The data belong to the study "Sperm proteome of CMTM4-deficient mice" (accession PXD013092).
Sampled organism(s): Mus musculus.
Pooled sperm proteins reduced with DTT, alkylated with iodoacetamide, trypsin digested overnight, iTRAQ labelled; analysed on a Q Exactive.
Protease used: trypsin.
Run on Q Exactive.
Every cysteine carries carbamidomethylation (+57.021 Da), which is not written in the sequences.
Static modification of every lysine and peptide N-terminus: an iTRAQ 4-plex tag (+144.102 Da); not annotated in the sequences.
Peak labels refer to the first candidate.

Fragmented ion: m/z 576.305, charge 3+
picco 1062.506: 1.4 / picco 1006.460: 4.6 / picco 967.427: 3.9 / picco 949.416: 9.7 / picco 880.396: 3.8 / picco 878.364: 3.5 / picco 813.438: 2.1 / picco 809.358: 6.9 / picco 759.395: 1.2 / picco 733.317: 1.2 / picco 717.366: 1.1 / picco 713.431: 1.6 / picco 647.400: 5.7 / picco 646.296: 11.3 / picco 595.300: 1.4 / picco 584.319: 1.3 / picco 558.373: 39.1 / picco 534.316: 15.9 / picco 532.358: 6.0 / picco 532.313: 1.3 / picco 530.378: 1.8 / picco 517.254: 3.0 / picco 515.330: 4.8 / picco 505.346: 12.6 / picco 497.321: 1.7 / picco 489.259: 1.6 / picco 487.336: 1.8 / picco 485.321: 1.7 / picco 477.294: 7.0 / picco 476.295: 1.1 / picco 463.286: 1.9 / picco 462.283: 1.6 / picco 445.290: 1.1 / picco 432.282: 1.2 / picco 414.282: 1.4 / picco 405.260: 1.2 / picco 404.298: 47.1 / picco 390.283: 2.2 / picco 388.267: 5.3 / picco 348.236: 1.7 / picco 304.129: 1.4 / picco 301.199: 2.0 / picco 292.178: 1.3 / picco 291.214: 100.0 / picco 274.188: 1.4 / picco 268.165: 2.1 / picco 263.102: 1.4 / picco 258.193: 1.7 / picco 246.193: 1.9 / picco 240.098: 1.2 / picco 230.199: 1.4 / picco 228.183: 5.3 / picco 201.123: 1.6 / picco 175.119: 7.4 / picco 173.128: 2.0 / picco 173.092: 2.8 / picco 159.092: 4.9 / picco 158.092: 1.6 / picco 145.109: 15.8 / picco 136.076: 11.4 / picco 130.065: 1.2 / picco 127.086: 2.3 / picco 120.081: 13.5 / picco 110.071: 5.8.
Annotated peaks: 291.214 = y1 | 477.294 = y2 | 534.316 = y3 | 647.400 = y4 | 517.254 = b3 | 646.296 = b4 | 809.358 = b5 | 880.396 = b6 | 967.427 = b7 | 274.188 = y1-NH3 | 949.416 = b7-H2O | 1062.506 = b8-H2O | 489.259 = a3 | 173.128 = int(SL-CO) | 201.123 = int(SL) | 136.076 = Imm-Y | 159.092 = Imm-W | 145.109 = tag ion
Peptide: EGWEYASLIGWK (prob. 0.99)
Mods: only the fixed ones; Theoretical neutral mass: 1725.8970 Da; Backbone bonds with an ion: 9 of 11; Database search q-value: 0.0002; Species: Mus musculus; Order taken from the database: E1-W3